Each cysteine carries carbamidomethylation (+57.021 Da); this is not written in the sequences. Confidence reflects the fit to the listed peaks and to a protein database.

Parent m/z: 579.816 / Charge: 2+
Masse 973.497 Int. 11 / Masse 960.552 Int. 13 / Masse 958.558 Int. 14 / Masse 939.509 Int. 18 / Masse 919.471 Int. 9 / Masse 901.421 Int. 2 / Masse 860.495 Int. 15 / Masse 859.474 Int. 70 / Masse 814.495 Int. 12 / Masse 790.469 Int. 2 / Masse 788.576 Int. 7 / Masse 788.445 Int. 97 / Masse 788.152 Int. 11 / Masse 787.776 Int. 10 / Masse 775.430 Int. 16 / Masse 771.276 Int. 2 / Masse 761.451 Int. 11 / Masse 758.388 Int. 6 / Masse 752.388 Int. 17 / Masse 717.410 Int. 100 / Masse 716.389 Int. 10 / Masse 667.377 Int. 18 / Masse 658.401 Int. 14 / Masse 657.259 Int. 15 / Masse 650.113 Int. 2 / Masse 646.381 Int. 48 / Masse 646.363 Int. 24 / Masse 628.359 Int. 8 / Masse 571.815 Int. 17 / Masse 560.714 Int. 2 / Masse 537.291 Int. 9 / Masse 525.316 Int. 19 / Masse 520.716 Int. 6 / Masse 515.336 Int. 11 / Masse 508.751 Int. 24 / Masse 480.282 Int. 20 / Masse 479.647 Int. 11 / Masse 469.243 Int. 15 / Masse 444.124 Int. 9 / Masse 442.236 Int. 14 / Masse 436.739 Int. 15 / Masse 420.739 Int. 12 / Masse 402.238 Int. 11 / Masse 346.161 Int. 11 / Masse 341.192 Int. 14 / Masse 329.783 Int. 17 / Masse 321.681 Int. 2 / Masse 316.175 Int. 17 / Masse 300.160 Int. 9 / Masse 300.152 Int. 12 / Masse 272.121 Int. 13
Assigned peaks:
- y3 +NLR, 402.24
- y4 +L, 515.34
- y5 +M, 646.36
- y6 +A, 717.41
- y7 +A, 788.45
- y8 +A, 859.47
- y9 +V, 958.56
- b3 +AEV, 300.15
- b5 +AA, 442.24
Candidates: {"AEVAAAMLNLR": "almost certain, 99%"}
Modified residues: none
Formula: C49H87N15O15S
Intensity explained: 40%
Observed mass: 1157.617 Da
Residues the ladder does not order: A1-E2, N9-R11

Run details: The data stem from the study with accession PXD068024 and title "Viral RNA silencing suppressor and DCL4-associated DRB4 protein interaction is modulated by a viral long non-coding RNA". The sample is from Nicotiana benthamiana. Experimental condition: material: leaf; treatment: TurboID-EYFP-p14 (bait); extract: streptavidin enrichment of biotinylated proteins; dose: 200 µM biotin; time: 40 h post-infiltration plus 6 h biotin; method: timsTOF Pro 2, DDA. The protease used was trypsin.